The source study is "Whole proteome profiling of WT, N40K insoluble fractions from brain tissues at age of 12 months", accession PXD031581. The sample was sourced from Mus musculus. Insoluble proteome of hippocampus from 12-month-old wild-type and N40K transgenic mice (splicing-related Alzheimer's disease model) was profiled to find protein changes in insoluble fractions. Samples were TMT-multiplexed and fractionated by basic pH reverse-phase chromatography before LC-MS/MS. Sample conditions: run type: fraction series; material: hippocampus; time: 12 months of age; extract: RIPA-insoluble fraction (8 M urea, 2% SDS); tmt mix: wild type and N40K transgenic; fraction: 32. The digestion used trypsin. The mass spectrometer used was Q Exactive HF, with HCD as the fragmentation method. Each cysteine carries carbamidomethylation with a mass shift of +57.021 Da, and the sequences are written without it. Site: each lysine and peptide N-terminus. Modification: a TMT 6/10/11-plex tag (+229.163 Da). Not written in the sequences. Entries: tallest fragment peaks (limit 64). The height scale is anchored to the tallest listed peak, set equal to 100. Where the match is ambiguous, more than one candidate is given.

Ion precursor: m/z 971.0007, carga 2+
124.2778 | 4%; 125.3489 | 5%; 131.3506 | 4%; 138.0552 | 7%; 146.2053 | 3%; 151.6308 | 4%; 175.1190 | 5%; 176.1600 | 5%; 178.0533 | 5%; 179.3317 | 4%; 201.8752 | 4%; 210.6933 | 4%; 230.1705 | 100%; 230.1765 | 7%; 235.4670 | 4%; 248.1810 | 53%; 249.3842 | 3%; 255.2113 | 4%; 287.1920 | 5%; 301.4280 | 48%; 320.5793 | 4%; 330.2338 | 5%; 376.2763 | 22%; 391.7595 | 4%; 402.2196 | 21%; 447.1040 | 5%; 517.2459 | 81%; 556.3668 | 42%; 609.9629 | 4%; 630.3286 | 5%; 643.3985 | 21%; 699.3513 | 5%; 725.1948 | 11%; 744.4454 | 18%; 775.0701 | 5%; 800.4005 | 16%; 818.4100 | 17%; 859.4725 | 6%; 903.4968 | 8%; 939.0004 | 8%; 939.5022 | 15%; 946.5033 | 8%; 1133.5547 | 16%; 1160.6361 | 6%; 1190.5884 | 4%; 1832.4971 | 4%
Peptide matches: {"GN[Deamidated]DLSTISDTSPM[Oxidation]K": 0.80, "GN[Deamidated]DLSTISDTSP[Oxidation]MK": 0.20}
Protein match: Voltage-dependent P/Q-type calcium channel subunit alpha-1A (Cacna1a, P97445) | Taxon: Mus musculus
Fragment annotation under the best match:
124.2778 | 4% [n/a]; 125.3489 | 5% [n/a]; 131.3506 | 4% [n/a]; 138.0552 | 7% [n/a]; 146.2053 | 3% [n/a]; 151.6308 | 4% [n/a]; 175.1190 | 5% [n/a]; 176.1600 | 5% [n/a]; 178.0533 | 5% [n/a]; 179.3317 | 4% [n/a]; 201.8752 | 4% [n/a]; 210.6933 | 4% [n/a]; 230.1705 | 100% [tag ion]; 230.1765 | 7% [n/a]; 235.4670 | 4% [n/a]; 248.1810 | 53% [n/a]; 249.3842 | 3% [n/a]; 255.2113 | 4% [n/a]; 287.1920 | 5% [b1]; 301.4280 | 48% [n/a]; 320.5793 | 4% [n/a]; 330.2338 | 5% [n/a]; 376.2763 | 22% [y1]; 391.7595 | 4% [n/a]; 402.2196 | 21% [b2]; 447.1040 | 5% [n/a]; 517.2459 | 81% [b3]; 556.3668 | 42% [y3-CH4SO]; 609.9629 | 4% [n/a]; 630.3286 | 5% [b4]; 643.3985 | 21% [y4-CH4SO]; 699.3513 | 5% [b5-H2O]; 725.1948 | 11% [n/a]; 744.4454 | 18% [y5-CH4SO]; 775.0701 | 5% [n/a]; 800.4005 | 16% [b6-H2O]; 818.4100 | 17% [b6]; 859.4725 | 6% [y6-CH4SO]; 903.4968 | 8% [n/a]; 939.0004 | 8% [p-CH4SO++]; 939.5022 | 15% [p-CH4SO++ M+1]; 946.5033 | 8% [y7-CH4SO]; 1133.5547 | 16% [b9]; 1160.6361 | 6% [y9-CH4SO]; 1190.5884 | 4% [n/a]; 1832.4971 | 4% [n/a]